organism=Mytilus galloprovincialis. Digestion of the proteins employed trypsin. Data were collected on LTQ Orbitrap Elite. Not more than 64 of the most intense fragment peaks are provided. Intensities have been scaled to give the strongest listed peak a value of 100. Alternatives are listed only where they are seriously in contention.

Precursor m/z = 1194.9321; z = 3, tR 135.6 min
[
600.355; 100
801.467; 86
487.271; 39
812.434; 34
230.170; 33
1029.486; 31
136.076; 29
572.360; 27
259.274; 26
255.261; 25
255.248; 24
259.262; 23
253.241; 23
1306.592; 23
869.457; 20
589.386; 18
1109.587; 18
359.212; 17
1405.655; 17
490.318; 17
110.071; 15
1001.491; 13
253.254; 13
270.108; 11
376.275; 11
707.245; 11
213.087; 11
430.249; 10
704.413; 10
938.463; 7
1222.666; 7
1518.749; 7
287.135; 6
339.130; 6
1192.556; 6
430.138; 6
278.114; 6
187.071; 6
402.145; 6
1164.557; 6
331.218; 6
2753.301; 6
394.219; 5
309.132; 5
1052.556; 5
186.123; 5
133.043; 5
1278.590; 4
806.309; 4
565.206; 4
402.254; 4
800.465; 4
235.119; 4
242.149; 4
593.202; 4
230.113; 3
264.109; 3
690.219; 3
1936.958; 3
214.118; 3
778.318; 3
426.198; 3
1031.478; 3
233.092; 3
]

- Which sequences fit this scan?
  [TMT6plex]-EAGLPDGC[Carbamidomethyl]YNVIQGEGETGALLGNHPDVNK[TMT6plex]
Estimated confidence: high, 99%

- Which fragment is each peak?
  H immonium 110.071, C(cam) immonium 133.043, Y immonium 136.076, int(NV-CO) 186.123, int(GE) 187.071, int(PD) 213.087, int(NV) 214.118, int(TGA) 230.113, tag ion 230.170, int(HP) 235.119, int(IQ) 242.149, int(PDG) 270.108, int(YN) 278.114, int(GNH) 309.132, a1 331.218, b1 359.212, y1 376.275, a2 402.254, int(PDVN) 426.198, int(PDGC[Carbamidomethyl]) 430.138, b2 430.249, b3 487.271, y2 490.318, y3-NH3 572.360, y3 589.386, int(PDGC[Carbamidomethyl]Y) 593.202, b4 600.355, y4 704.413, int(PDGC[Carbamidomethyl]YN) 707.245, y5 801.467, b6 812.434, b7 869.457, a8 1001.491, b8 1029.486, y8 1109.587, a9 1164.557, b9 1192.556, y9 1222.666, a10 1278.590, b10 1306.592, b11 1405.655, b12 1518.749

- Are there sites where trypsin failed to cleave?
  No missed sites.

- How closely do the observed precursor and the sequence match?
  The m/z calculates to 1194.9348, so the error is -2.3 ppm.

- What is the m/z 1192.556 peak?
  The peak at m/z 1192.556 is the ion b9, which here means the first 9 residues (EAGLPDGCY), charge 1+.

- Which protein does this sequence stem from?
  Aldehyde dehydrogenase family 9 member A1 (MGAL_10B043331, A0A8B6HMG6), residues 253 to 282 (not unique: other genes encoding it, 1).